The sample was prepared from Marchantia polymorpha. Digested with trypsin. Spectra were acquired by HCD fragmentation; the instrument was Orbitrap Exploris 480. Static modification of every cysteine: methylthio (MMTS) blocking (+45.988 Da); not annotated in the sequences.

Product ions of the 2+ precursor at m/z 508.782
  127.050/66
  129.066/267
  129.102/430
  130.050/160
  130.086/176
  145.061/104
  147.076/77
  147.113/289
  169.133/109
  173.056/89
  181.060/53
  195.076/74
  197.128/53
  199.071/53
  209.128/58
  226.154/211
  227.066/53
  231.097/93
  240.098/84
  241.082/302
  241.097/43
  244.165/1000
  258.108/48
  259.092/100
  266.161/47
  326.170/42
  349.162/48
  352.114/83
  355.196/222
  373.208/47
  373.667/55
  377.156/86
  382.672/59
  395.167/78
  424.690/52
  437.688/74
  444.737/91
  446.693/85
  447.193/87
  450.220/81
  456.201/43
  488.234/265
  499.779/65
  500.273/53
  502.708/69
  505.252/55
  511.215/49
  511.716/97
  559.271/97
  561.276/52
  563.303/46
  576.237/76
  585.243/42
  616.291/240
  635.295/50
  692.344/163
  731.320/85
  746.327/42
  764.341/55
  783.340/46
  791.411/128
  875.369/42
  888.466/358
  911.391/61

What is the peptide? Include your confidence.
1. KPVEISSEK 99%

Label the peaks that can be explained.
129.102	y1-H2O
130.086	y1-NH3
147.113	y1
209.128	b2-NH3
226.154	b2
326.170	internal PVE
444.737	y8++
450.220	y4
499.779	precursor-H2O++
500.273	precursor-NH3++
563.303	y5
692.344	y6
791.411	y7
888.466	y8